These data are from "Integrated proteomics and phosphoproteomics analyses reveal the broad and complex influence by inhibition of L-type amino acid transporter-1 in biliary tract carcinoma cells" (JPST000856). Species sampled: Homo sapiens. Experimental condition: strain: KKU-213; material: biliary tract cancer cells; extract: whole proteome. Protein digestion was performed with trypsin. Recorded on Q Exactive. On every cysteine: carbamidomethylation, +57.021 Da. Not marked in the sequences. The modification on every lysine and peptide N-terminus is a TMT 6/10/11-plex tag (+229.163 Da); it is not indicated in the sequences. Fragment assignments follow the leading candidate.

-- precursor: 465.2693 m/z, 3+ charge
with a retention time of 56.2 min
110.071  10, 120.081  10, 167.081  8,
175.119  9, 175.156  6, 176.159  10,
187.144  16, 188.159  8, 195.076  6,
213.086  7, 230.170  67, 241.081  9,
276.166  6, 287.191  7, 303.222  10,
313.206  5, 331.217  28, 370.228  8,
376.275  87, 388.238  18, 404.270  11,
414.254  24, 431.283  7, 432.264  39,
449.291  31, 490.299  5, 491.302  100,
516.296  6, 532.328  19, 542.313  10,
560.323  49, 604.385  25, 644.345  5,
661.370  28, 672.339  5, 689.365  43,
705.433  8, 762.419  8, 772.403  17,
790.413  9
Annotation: 376.275 = y1, 491.302 = y2, 604.385 = y3, 705.433 = y4, 331.217 = b1, 432.264 = b2, 560.323 = b3, 689.365 = b4, 790.413 = b5, 414.254 = b2-H2O, 542.313 = b3-H2O, 672.339 = b4-NH3, 772.403 = b5-H2O, 303.222 = a1, 404.270 = a2, 532.328 = a3, 661.370 = a4, 762.419 = a5, 230.170 = tag ion
Sequence: TTQETIDK
Assignment confidence: 0.99
Modified residues: only the fixed ones; Elemental formula: C54[13C]8H106N12[15N]2O21; Mass error: -0.4 ppm; Bond coverage: 7 of 7; Protein: Adipogenesis regulatory factor (ADIRF, Q15847); Location: 49-56; Observed mass: 1392.786 Da